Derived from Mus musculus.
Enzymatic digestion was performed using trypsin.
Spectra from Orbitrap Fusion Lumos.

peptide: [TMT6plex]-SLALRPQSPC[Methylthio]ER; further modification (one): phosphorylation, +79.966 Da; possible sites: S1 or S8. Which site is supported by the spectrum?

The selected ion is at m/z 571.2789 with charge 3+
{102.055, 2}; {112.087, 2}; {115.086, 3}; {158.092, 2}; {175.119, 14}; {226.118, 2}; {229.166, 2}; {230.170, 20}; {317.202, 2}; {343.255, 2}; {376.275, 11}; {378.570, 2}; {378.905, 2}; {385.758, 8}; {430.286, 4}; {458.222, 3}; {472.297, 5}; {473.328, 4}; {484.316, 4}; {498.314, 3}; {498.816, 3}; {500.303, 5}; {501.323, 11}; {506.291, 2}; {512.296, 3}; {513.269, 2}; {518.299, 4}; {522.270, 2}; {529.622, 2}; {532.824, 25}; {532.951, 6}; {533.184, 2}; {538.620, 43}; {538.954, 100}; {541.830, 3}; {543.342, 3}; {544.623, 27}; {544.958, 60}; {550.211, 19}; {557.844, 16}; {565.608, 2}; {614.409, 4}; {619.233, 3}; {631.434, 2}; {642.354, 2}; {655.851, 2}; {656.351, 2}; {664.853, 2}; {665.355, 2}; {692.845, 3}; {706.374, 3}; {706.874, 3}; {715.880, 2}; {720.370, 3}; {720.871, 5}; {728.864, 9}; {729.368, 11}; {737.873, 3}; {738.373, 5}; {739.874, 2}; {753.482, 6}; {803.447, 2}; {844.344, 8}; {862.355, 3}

Modified at S8: [TMT6plex]-SLALRPQS[Phospho]PC[Methylthio]ER. Fits S8, not S1: b5++ at 385.758, b3 at 501.323 and b4 at 614.409.

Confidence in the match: 0.99
Fragment matches: 102.055 = imm(E), 112.087 = imm(R-NH3), 158.092 = y1-NH3, 175.119 = y1, 230.170 = cleaved tag, 317.202 = b1, 385.758 = b5++, 430.286 = b2, 473.328 = a3, 498.314 = b7++, 498.816 = b7++ iso1, 501.323 = b3, 532.824 = b8-H3PO4++, 533.184 = y4-NH3, 538.620 = prec-H3PO4+++, 550.211 = y4, 565.608 = prec-NH3+++, 614.409 = b4, 619.233 = y5-H3PO4, 655.851 = b10-H3PO4++, 656.351 = b10-H3PO4++ iso1, 720.370 = b11-H3PO4++, 720.871 = b11-H3PO4++ iso1, 753.482 = b5-NH3, 844.344 = y7-H3PO4